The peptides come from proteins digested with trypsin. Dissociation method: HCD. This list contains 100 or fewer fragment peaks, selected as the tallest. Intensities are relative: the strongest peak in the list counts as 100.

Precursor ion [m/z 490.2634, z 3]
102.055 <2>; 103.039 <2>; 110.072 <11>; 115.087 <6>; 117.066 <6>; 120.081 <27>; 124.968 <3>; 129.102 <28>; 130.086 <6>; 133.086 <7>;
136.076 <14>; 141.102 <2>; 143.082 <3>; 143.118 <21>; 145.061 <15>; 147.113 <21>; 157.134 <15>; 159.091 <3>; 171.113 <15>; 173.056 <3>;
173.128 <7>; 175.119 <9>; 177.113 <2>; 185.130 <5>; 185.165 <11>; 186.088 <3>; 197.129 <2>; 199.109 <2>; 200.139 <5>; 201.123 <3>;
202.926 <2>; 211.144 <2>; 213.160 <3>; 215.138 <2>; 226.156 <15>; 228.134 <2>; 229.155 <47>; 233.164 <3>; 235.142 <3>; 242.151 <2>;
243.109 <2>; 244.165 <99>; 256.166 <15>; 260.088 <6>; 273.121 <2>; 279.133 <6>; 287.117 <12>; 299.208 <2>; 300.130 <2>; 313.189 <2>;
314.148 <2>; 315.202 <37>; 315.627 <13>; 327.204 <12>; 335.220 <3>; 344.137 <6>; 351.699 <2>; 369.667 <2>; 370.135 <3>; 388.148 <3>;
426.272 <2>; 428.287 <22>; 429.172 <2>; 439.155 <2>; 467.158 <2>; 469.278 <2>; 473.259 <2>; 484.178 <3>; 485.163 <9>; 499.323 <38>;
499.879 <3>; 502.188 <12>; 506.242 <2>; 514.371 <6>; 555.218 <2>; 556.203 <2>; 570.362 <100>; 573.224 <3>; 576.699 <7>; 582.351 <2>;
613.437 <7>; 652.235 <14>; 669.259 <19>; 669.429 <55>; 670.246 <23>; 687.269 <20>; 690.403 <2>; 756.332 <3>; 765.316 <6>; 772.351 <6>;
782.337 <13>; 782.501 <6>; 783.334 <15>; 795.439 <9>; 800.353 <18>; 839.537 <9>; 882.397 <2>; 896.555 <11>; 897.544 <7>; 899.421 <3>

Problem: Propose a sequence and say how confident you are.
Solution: SGDGANAGGLVAAIAPK, probability 99%

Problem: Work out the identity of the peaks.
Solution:
- 115.087: internal-AA-CO
- 117.066: a2
- 129.102: y1-H2O
- 130.086: y1-NH3
- 143.082: internal-AA
- 143.118: internal-GL-CO
- 145.061: b2
- 147.113: y1
- 157.134: internal-AI-CO
- 171.113: internal-GL
- 173.056: internal-GD
- 185.130: internal-AI
- 185.165: internal-LV-CO
- 186.088: internal-AN
- 213.160: internal-LV
- 226.156: y2-H2O
- 228.134: internal-GGL
- 242.151: internal-VAA
- 243.109: internal-GAN
- 244.165: y2
- 256.166: internal-AAI
- 260.088: b3
- 300.130: internal-NAGG
- 314.148: internal-GANA
- 315.202: y3
- 327.204: internal-GGLV
- 335.220: y7 2+
- 370.135: b5-H2O
- 388.148: b5
- 428.287: y4
- 484.178: b6-H2O
- 485.163: b6-NH3
- 499.323: y5
- 502.188: b6
- 555.218: b7-H2O
- 556.203: b7-NH3
- 570.362: y6
- 573.224: b7
- 669.259: b9-H2O
- 669.429: y7
- 670.246: b9-NH3
- 687.269: b9
- 782.337: b10-H2O
- 783.334: b10-NH3
- 800.353: b10
- 839.537: y9
- 882.397: b11-NH3
- 896.555: y10
- 899.421: b11

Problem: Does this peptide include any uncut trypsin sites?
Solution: The peptide contains none.

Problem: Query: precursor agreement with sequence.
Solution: Calc. m/z 490.2633, error +0.1 ppm.

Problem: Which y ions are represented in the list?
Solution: y1, y2, y3, y4, y5, y6, y7, y9 and y10.